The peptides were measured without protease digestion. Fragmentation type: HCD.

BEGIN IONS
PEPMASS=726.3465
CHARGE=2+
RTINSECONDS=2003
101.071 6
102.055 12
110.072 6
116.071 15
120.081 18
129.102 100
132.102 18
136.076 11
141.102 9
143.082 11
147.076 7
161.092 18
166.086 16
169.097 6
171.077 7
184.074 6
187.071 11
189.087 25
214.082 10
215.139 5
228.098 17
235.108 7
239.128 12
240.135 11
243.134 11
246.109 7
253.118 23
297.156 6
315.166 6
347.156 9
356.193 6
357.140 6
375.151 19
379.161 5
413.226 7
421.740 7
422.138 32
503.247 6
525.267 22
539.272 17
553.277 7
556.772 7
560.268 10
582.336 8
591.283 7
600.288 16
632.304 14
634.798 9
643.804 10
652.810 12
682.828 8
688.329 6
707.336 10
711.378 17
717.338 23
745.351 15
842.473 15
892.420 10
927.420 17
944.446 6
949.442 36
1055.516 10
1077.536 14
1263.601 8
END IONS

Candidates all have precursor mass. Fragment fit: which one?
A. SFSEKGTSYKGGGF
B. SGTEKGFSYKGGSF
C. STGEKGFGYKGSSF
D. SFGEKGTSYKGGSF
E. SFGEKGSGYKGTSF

The answer is C. Looking at matched b and y ions, we get 4 for A, 15 for B, 23 for C, 8 for D and 7 for E.

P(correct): 99%
Fragment ions: 166.086 -> y_1 +F | 253.118 -> y_2 +S | 525.267 -> y_5 +KGS | 688.329 -> y_6 +Y | 745.351 -> y_7 +G | 892.420 -> y_8 +F | 949.442 -> y_9 +G | 1077.536 -> y_10 +K | 539.272 -> y_10^2 | 1263.601 -> y_12 +GE | 632.304 -> y_12^2 | 682.828 -> y_13^2 +T | 189.087 -> b_2 +ST | 246.109 -> b_3 +G | 375.151 -> b_4 +E | 503.247 -> b_5 +K | 560.268 -> b_6 +G | 707.336 -> b_7 +F | 927.420 -> b_9 +GY | 1055.516 -> b_10 +K | 556.772 -> b_11^2 +G | 600.288 -> b_12^2 +S | 643.804 -> b_13^2 +S | 235.108 -> y_2-H2O | 379.161 -> y_4-H2O | 171.077 -> b_2-H2O | 228.098 -> b_3-H2O | 357.140 -> b_4-H2O | 591.283 -> b_12-H2O^2 | 634.798 -> b_13-H2O^2 | 161.092 -> a_2 | 347.156 -> a_4 | 717.338 -> p-H2O^2 | 187.071 -> int GE | 297.156 -> int GEK-H2O | 315.166 -> int GEK | 102.055 -> imm E | 120.081 -> imm F | 136.076 -> imm Y